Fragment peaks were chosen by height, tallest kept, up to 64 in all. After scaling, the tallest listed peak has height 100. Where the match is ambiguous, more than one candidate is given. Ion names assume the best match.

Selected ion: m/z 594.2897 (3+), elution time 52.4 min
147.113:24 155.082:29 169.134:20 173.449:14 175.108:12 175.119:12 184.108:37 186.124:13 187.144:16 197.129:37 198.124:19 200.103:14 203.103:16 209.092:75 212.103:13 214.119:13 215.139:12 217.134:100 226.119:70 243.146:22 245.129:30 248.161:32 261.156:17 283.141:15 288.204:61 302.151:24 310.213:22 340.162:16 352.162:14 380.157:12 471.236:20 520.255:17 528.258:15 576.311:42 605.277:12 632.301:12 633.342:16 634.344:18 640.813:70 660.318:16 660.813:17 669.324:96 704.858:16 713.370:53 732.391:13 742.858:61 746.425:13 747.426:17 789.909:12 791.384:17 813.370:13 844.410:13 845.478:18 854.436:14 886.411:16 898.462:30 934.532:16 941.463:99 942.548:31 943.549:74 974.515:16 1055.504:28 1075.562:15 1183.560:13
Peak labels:
m/z 147.11: y1 +K
m/z 248.16: y2 +T
m/z 576.31: y5 +GRD
m/z 713.37: y6 +H
m/z 844.41: y7 +M
m/z 941.46: y8 +P
m/z 471.24: y8(2+)
m/z 1055.50: y9 +N
m/z 528.26: y9(2+)
m/z 1183.56: y11 +GA
m/z 640.81: y12(2+) +P
m/z 669.32: y13(2+) +G
m/z 742.86: y14(2+) +F
m/z 791.38: y15(2+) +P
m/z 200.10: b3 +AGA
m/z 632.30: y12-NH3(2+)
m/z 660.32: y13-H2O(2+)
m/z 660.81: y13-NH3(2+)
m/z 212.10: int GPG
m/z 226.12: int GAP
m/z 283.14: int ANP
m/z 302.15: int PFG
m/z 340.16: int PGAN
Match: AGAPFGPGANPMHGRDTK, probability 99%
Elemental formula: C76H117N25O23S
Calculated monoisotopic mass: 1779.8475 Da
Mass error: -0.1 ppm
Matched intensity: 44%
Bonds covered: 12 of 17
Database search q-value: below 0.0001
Order not shown by the fragments: A1-A3, G8-A9, G14-D16
Probable co-eluting peptide: NKPVILC(cam)VNK (2+, m/z 592.84): b2 243.15, y2 261.16, y4 520.26, y5 633.34, y6 746.43, y8 942.55

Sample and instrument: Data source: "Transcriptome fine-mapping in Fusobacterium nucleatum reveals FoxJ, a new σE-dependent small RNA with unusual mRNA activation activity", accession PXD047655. The specimen is from Fusobacterium nucleatum subsp. nucleatum ATCC 23726. Sample details: strain: ATCC 23726; material: cells; genome: NZ_CP028109.1. The digestion used trypsin. Fragmentation by HCD; spectra measured on Orbitrap Fusion.